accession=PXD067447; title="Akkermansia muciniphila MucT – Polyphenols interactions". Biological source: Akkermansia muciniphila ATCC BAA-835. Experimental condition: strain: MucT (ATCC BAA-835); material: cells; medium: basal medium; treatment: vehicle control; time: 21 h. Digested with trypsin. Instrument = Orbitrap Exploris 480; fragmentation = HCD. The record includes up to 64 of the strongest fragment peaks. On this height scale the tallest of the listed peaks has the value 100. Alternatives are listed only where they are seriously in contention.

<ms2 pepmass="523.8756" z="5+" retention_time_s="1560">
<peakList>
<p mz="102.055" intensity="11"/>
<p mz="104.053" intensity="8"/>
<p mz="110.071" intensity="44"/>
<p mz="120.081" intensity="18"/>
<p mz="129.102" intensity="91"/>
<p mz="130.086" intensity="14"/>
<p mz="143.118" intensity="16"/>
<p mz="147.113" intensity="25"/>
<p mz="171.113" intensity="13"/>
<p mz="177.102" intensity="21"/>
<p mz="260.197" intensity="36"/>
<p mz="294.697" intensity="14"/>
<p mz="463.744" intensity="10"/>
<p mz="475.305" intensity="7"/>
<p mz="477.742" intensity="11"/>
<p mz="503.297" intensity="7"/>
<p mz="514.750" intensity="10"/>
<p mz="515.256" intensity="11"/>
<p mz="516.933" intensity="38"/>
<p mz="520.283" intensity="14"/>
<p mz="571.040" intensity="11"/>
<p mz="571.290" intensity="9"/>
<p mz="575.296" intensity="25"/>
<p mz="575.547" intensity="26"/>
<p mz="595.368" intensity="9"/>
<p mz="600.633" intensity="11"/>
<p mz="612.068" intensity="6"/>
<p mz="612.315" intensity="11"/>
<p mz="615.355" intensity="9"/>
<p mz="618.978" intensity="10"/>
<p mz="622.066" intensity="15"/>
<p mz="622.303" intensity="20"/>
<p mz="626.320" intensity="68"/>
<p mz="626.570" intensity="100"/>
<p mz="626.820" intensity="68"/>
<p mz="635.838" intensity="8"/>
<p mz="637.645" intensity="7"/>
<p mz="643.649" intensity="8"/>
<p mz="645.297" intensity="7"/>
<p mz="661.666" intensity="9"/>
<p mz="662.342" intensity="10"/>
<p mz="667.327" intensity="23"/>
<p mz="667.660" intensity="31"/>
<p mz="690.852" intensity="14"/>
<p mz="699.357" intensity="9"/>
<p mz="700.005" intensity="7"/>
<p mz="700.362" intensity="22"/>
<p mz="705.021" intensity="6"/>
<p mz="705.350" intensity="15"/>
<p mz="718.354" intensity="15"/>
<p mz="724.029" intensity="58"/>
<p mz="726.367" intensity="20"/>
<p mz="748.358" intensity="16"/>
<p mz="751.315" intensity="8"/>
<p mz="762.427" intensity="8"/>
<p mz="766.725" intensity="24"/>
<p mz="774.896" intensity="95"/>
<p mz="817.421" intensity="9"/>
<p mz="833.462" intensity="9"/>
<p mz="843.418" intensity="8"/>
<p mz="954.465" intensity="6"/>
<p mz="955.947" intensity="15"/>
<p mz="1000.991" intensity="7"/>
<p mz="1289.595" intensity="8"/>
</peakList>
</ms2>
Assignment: LGFKGLAENHPAYERGNIQMELK
Confidence: secure, 99%
Other possibilities: nothing close
PTMs: none
Formula: C116H183N33O34S
Calculated mass: 2614.3326 Da
Mass error: +3.4 ppm
Bond coverage: 15 of 22
From protein: Transcriptional regulator, MarR family with acetyltransferase activity (Amuc_0834, B2UQD2)
Protein positions: 293-315
Protein's organism: Akkermansia muciniphila
Order not shown by the fragments: L1-G2, Y13-N17, I18-Q19, M20-E21
What each peak is:
- E immonium, 102.055
- M immonium, 104.053
- H immonium, 110.071
- F immonium, 120.081
- y1-H2O, 129.102
- y1-NH3, 130.086
- a2, 143.118
- y1, 147.113
- b2, 171.113
- y2, 260.197
- a5, 475.305
- b5, 503.297
- y13^3+, 516.933
- y4, 520.283
- y15^3+, 600.633
- b17^3+, 618.978
- y16^3+, 643.649
- y17^3+, 667.327
- y17^3+ iso1, 667.660
- y11^2+, 690.852
- b19^3+, 699.357
- y18^3+, 705.021
- y18^3+ iso1, 705.350
- y19^3+, 724.029
- y12^2+, 726.367
- y20^3+, 766.725
- y13^2+, 774.896
- y14^2+, 843.418